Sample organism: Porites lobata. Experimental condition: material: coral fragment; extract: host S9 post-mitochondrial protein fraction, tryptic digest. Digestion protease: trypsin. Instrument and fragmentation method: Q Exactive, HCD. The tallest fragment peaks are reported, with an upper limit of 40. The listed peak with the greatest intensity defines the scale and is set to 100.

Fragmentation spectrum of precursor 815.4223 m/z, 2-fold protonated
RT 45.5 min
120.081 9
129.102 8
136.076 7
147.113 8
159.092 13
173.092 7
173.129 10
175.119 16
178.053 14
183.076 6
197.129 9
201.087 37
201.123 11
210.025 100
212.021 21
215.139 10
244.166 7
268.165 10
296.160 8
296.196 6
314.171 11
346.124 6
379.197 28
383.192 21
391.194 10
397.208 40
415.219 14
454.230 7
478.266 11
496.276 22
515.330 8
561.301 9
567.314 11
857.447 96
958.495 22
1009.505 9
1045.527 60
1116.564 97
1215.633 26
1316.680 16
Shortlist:
* EALTVASTPQAGLSER	strong
Calculated monoisotopic mass: 1628.8370 Da | Share of listed intensity explained: 65% | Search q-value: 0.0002 | Protein match: Dynactin subunit 2 (PLOB_00041221, A0ABN8PBH8) | Species: Porites lobata | Stretches of unproven order: E1-A2, P9-A11, G12-L13, S14-E15
Annotation:
120.081 9 = ?
129.102 8 = ?
136.076 7 = ?
147.113 8 = ?
159.092 13 = ?
173.092 7 = a2
173.129 10 = TV-CO internal
175.119 16 = y1
178.053 14 = ?
183.076 6 = b2-H2O
197.129 9 = LT-H2O internal
201.087 37 = b2
201.123 11 = TV internal
210.025 100 = ?
212.021 21 = ?
215.139 10 = LT internal
244.166 7 = ?
268.165 10 = ?
296.160 8 = b3-H2O
296.196 6 = ?
314.171 11 = b3
346.124 6 = ?
379.197 28 = ?
383.192 21 = ?
391.194 10 = y3
397.208 40 = b4-H2O
415.219 14 = b4
454.230 7 = ?
478.266 11 = ?
496.276 22 = b5-H2O
515.330 8 = ?
561.301 9 = y5
567.314 11 = b6-H2O
857.447 96 = y8
958.495 22 = y9
1009.505 9 = ?
1045.527 60 = y10
1116.564 97 = y11
1215.633 26 = y12
1316.680 16 = y13